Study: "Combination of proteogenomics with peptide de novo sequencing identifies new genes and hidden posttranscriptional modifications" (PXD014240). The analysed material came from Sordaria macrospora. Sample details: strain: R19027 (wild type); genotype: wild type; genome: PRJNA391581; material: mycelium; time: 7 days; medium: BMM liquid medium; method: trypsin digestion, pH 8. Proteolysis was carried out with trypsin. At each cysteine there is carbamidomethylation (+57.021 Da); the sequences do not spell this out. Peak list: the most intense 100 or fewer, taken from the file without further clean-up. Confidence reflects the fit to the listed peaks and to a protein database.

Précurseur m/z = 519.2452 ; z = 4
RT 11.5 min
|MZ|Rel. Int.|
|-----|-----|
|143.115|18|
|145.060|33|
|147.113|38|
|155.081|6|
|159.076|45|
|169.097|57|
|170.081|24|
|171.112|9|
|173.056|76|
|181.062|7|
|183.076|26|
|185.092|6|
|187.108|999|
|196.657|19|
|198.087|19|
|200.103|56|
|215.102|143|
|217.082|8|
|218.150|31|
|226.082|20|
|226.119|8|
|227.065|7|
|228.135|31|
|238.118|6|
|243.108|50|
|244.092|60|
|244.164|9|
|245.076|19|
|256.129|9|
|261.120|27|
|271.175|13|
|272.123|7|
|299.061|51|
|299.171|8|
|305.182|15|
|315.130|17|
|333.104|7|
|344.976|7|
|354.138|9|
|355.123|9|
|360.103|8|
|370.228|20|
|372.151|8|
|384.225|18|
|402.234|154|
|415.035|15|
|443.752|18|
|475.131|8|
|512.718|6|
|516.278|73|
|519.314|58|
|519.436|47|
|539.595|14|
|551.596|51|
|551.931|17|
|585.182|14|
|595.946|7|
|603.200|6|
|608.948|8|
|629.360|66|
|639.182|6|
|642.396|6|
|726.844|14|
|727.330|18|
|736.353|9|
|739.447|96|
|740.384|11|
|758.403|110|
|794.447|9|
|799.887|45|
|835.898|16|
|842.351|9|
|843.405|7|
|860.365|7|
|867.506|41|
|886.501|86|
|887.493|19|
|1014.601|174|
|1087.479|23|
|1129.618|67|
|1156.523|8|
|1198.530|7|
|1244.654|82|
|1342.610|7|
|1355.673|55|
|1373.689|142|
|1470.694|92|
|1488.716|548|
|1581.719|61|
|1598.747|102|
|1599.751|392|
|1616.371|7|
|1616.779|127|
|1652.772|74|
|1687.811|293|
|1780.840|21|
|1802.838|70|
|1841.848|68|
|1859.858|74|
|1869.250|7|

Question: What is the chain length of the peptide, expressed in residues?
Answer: Number of residues: 19.

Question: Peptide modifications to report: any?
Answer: Nope.

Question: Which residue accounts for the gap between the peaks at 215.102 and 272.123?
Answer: It works out to 57.021, which fits glycine (G) (residue mass 57.021).

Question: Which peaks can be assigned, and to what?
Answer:
- y1, 147.113
- y2, 218.150
- y3, 305.182
- y4, 402.234
- y5, 516.278
- y6, 629.360
- y7, 758.403
- y8, 886.501
- y8++, 443.752
- y9, 1014.601
- y10, 1129.618
- y11, 1244.654
- y12, 1373.689
- y13, 1488.716
- y14, 1616.779
- y14+++, 539.595
- y15, 1687.811
- y16, 1802.838
- y17, 1859.858
- b2, 215.102
- b3, 272.123
- y4-H2O, 384.225
- y12-H2O, 1355.673
- y13-H2O, 1470.694
- y13-NH3++, 736.353
- y14-NH3, 1599.751
- y14-H2O++, 799.887
- y15-NH3++, 835.898
- y17-H2O, 1841.848
- a2, 187.108
- internal GD-CO, 145.060
- internal SA, 159.076
- internal GD, 173.056
- internal PS, 185.092
- internal AQ, 200.103
- internal DE-CO, 217.082
- internal DE-H2O, 227.065
- internal IN, 228.135
- internal PSA-H2O, 238.118
- internal QD, 244.092
- internal DE, 245.076
- internal PSA, 256.129
- internal DAQ, 315.130
- internal DED, 360.103
- internal GDAQ, 372.151
- internal DEDD, 475.131

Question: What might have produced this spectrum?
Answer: DVGDAQDEDDKKEINPSAK
Confidence in the match: confident

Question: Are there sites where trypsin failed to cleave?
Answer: Missed sites: 2, after K11 and K12.